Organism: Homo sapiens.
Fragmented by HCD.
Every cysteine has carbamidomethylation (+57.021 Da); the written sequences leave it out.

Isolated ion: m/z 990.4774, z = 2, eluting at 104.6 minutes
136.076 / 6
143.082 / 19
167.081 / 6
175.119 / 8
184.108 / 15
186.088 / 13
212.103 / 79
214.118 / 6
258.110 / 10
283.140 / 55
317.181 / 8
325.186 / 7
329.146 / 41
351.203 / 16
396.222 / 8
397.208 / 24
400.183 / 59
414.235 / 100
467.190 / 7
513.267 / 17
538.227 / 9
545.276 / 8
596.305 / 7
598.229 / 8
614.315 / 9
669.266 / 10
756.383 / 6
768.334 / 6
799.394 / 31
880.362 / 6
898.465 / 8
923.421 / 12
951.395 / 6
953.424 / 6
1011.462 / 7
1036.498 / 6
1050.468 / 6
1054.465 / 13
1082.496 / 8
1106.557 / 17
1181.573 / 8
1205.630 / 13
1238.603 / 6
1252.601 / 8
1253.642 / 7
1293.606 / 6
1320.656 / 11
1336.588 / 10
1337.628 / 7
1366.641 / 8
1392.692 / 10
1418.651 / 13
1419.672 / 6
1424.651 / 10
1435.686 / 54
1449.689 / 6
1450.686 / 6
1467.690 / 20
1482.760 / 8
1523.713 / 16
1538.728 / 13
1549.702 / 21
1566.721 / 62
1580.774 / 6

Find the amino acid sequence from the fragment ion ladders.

The precursor at m/z 990.4774 with charge 2+ has a neutral mass of 1978.940 Da.

Start at 19.018 (water plus a proton) and follow the y series from the C-terminus:
y? 317.181: +298.163 = an unread stretch
y? 414.235: +97.054 = P
y? 545.276: +131.041 = M
y? 1011.462: +466.186 = an unread stretch
y? 1082.496: +71.034 = A
y? 1181.573: +99.077 = V
y? 1252.601: +71.028 = A
y? 1366.641: +114.040 = N
y? 1467.690: +101.049 = T
y? 1580.774: +113.084 = L/I
Gap between the last y ion and the whole peptide (MH+): 399.17 = an unread stretch

b series (read from the N-terminus; start 1.007, a proton):
b? 143.082: +142.075 = maybe A + A
b? 214.118: +71.036 = A
b? 329.146: +115.028 = D
b? 400.183: +71.037 = A
b? 513.267: +113.084 = L/I
b? 614.315: +101.048 = T
b? 799.394: +185.079 = a gap (could be A + N, or G + Q, in either order)
b? 898.465: +99.071 = V
b? 1106.557: +208.092 = a gap (could be A + H, in either order)
b? 1205.630: +99.073 = V
b? 1320.656: +115.026 = D
b? 1435.686: +115.030 = D
b? 1566.721: +131.035 = M

b 1106.557 plus y 1011.462 differs from the neutral mass plus two protons by 137.06 = H

Sequence with mass gaps: [gap 142.075]ADALTNAVAHVDDMP[gap 298.163]. I and L are not distinguished.

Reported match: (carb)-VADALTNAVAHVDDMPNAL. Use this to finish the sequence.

142.075 = (carb)-V (calculated 142.074)
298.163 = NAL (calculated 298.164)
The peptide's calculated mass is 1978.942 Da.

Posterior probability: 99%
Interpreted peaks: 317.181 = y3, 414.235 = y4, 545.276 = y5, 1011.462 = y9, 1082.496 = y10, 1181.573 = y11, 1252.601 = y12, 1366.641 = y13, 1467.690 = y14, 1580.774 = y15, 143.082 = b1, 214.118 = b2, 329.146 = b3, 400.183 = b4, 513.267 = b5, 614.315 = b6, 799.394 = b8, 898.465 = b9, 1106.557 = b11, 1205.630 = b12, 1320.656 = b13, 1435.686 = b14, 1566.721 = b15, 396.222 = y4-H2O, 397.208 = y4-NH3, 1449.689 = y14-H2O, 596.305 = b6-H2O, 1418.651 = b14-NH3, 1549.702 = b15-NH3, 1538.728 = a15, 184.108 = int. PN-CO, 186.088 = int. NA, 212.103 = int. PN, 258.110 = int. ADA, 283.140 = int. PNA, 467.190 = int. HVDD, 1450.686 = y14-H2O 13C